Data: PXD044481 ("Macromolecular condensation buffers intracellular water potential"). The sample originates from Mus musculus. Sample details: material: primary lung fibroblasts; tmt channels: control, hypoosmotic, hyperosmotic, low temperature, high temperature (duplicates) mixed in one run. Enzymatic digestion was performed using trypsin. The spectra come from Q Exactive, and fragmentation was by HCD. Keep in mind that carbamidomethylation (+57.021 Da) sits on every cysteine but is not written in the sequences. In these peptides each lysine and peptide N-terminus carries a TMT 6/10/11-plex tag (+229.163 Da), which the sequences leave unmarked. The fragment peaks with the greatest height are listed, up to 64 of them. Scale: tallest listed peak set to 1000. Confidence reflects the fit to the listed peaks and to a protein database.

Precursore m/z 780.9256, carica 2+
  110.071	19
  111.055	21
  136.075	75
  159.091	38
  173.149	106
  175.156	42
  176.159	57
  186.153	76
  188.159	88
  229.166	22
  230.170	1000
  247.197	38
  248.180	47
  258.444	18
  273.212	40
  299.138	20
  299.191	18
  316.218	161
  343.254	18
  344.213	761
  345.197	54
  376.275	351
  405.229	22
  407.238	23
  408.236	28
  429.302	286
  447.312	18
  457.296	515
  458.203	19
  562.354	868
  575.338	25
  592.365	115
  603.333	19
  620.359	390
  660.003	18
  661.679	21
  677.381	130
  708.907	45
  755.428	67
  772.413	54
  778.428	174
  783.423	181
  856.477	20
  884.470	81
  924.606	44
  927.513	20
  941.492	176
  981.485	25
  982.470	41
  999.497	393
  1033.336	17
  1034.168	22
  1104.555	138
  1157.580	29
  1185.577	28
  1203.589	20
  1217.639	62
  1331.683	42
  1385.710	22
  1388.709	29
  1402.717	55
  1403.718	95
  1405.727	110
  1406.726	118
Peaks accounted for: 376.275 y1; 562.354 y2; 677.381 y3; 778.428 y4; 941.492 y5; 1104.555 y6; 1217.639 y7; 344.213 b1; 457.296 b2; 620.359 b3; 783.423 b4; 884.470 b5; 999.497 b6; 1185.577 b7; 603.333 b3-NH3; 981.485 b6-H2O; 982.470 b6-NH3; 316.218 a1; 429.302 a2; 592.365 a3; 755.428 a4; 856.477 a5; 1157.580 a7; 772.413 parent-NH3^2; 136.075 Y immonium; 159.091 W immonium; 230.170 tag ion
Assignment: NLYYTDWK - almost certain
Calculated mass: 1559.8390 Da; Mass error: -1.5 ppm; Explained intensity: 80%; Bond coverage: 7 of 7; Source protein: Nidogen-1 (Nid1, P10493); Residues the ladder does not order: none